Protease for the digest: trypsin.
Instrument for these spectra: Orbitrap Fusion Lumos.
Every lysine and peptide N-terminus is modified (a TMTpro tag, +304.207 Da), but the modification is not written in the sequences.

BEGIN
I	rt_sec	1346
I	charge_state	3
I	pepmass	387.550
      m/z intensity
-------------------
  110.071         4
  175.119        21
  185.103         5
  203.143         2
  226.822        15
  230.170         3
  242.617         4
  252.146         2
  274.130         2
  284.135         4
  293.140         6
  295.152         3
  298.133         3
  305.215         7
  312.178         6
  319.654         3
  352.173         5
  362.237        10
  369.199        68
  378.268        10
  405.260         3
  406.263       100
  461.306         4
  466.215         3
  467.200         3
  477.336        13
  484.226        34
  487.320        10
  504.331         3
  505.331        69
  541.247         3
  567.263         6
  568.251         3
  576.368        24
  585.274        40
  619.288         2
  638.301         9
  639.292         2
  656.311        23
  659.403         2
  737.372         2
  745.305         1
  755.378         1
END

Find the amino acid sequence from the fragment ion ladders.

The 3+ precursor ion, m/z 387.550, has neutral mass 1159.628 Da.

y-ion series, C-terminus onward, starting at 19.018 (water plus a proton):
y1 175.119: +156.101 = R
y2 312.178: +137.059 = H
y3 369.199: +57.021 = G
y4 484.226: +115.027 = D
y5 585.274: +101.048 = T
y6 656.311: +71.037 = A
y7 755.378: +99.067 = V
Interval from the last y ion to the full peptide (MH+): 405.26 = T with the terminal +304.21

b ladder (N-terminus first), start = proton (1.007):
b1 406.263: +405.256 = T with the terminal +304.21
b2 505.331: +99.068 = V
b3 576.368: +71.037 = A

Matched peptide: TVATDGHR. Calculated mass: 1159.627 Da.

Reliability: 99%
Interpreted peaks: 406.263 = b1, 505.331 = b2, 369.199 = y3, 585.274 = y5, 484.226 = y4, 576.368 = b3, 656.311 = y6, 175.119 = y1, 477.336 = a2, 378.268 = a1, 487.320 = b2-H2O, 638.301 = y6-H2O, 305.215 = cleaved tag, 312.178 = y2, 293.140 = y5++, 567.263 = y5-H2O, 352.173 = y3-NH3, 185.103 = y3++, 110.071 = Imm-H, 284.135 = y5-H2O++, 242.617 = y4++, 319.654 = y6-H2O++, 466.215 = y4-H2O, 467.200 = y4-NH3, 568.251 = y5-NH3, 295.152 = y2-NH3, 659.403 = b4-H2O, 737.372 = y7-H2O, 755.378 = y7